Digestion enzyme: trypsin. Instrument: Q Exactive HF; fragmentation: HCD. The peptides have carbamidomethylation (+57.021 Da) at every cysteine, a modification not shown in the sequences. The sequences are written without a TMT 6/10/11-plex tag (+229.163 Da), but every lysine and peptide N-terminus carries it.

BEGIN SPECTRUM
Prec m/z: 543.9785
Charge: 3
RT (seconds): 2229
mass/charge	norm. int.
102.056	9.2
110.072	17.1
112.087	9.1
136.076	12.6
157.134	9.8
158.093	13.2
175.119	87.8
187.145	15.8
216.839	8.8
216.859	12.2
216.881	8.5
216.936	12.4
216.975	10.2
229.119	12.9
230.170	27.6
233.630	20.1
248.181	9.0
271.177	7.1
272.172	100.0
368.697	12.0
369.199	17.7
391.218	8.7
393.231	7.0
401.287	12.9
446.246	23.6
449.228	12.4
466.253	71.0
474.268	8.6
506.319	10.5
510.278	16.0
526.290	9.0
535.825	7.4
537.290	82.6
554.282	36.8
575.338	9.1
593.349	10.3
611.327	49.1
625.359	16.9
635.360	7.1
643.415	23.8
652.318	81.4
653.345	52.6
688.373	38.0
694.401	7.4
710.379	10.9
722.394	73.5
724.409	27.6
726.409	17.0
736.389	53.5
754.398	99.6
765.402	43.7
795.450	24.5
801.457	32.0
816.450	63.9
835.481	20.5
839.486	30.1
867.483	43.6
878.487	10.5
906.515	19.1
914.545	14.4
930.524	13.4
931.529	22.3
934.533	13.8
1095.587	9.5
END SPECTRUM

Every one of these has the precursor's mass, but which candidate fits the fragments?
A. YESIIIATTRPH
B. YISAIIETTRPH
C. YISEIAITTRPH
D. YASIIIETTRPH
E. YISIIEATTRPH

The answer is C, YISEIAITTRPH. Ion types: b and y; matched: 6 for A, 5 for B, 10 for C, 3 for D and 5 for E.

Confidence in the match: 0.99
Fragment ions: 102.056 = Imm-E, 110.072 = Imm-H, 112.087 = Imm-R-17, 136.076 = Imm-Y, 230.170 = intact tag, 391.218 = y3-18, 393.231 = b1, 506.319 = b2, 510.278 = y4, 575.338 = b3-18, 593.349 = b3, 611.327 = y5, 694.401 = a4, 722.394 = b4, 724.409 = y6, 795.450 = y7, 835.481 = b5, 906.515 = b6